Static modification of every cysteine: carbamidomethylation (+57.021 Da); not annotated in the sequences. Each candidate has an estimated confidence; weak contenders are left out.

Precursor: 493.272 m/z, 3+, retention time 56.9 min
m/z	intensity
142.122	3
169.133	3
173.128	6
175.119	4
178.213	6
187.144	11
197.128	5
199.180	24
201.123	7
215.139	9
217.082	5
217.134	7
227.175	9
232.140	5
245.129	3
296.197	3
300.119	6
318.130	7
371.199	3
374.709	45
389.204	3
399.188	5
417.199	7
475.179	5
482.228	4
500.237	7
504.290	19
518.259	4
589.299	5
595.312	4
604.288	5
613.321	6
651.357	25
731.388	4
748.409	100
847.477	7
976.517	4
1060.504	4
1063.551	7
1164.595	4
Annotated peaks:
175.119 y1
504.290 y3
651.357 y4
748.409 y5
374.709 y5++
847.477 y6
976.517 y7
1063.551 y8
1164.595 y9
215.139 b2
731.388 y5-NH3
197.128 b2-H2O
296.197 b3-H2O
613.321 b6-H2O
187.144 a2
173.128 internal TV-CO
201.123 internal TV
217.082 internal SE
217.134 internal PF-CO
245.129 internal PF
300.119 internal TSE-H2O
318.130 internal TSE
389.204 internal TVTS
417.199 internal VTSE
Peptide call: ITVTSEVPFSK(gg)R
How sure: 0.99
Next best: none
Modified residues: a diglycine remnant of ubiquitin on K11
Molecular formula: C65H108N18O21
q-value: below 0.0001
Taxon: Homo sapiens
Measured neutral mass: 1476.794 Da

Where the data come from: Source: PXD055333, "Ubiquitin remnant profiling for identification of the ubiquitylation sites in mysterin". The sample was prepared from Homo sapiens. Sample details: strain: HEK293T; material: cells; extract: K-ε-GG ubiquitin remnant peptide enrichment. The proteins were cleaved with trypsin. Which instrument and fragmentation? Orbitrap Fusion Lumos and HCD.